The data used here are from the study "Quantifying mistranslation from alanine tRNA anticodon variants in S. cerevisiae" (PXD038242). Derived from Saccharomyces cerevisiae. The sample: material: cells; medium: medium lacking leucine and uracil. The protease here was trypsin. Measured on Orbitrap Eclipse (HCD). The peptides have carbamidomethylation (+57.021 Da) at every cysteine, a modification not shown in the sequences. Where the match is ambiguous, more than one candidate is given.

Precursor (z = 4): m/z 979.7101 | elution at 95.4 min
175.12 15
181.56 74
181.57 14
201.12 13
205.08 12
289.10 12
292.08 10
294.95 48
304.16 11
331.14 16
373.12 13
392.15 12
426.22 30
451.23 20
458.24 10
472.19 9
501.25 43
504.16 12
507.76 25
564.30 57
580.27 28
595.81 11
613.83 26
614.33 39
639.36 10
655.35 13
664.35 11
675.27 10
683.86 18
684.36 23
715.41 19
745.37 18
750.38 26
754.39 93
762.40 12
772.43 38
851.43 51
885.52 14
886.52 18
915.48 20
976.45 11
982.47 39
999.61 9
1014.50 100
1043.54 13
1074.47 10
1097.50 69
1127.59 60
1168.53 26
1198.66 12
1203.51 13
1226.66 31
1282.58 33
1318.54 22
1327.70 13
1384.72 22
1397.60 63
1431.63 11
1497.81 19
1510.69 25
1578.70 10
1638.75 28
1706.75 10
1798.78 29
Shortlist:
1) RPASNIDPYLVTGIMCETVCGAIDNADMTK[Acetyl]EFER [near certain]
Formula: C165H263N45O57S4
Calculated monoisotopic mass: 3914.7947 Da
Precursor mass error: +4.2 ppm
Backbone bonds with an ion: 22 of 33
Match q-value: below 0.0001
Organism: Saccharomyces cerevisiae
Measured neutral mass: 3914.811 Da
Order not fixed by the main ion series: R1-I6, M15-V19, G21-A22, M28-T29
Labelled peaks:
1014.50	b9
754.39	b7
1097.50	y8
1397.60	y11
1127.59	b10
564.30	b10++
614.33	b11++ M+1
982.47	y7
1282.58	y10
1226.66	b11
426.22	b8++
1798.78	y15
580.27	y4
1638.75	y14
613.83	b11++
750.38	y5
1168.53	y9
1510.69	y12
507.76	b9++
684.36	b13-H2O++ M+1
1384.72	b13
451.23	y3
1497.81	b14
683.86	b13-H2O++
175.12	y1
655.35	b12-H2O++
201.12	internal VT
1327.70	b12
1198.66	a11
289.10	internal CGA
664.35	b12++
304.16	y2
292.08	internal MC
639.36	b6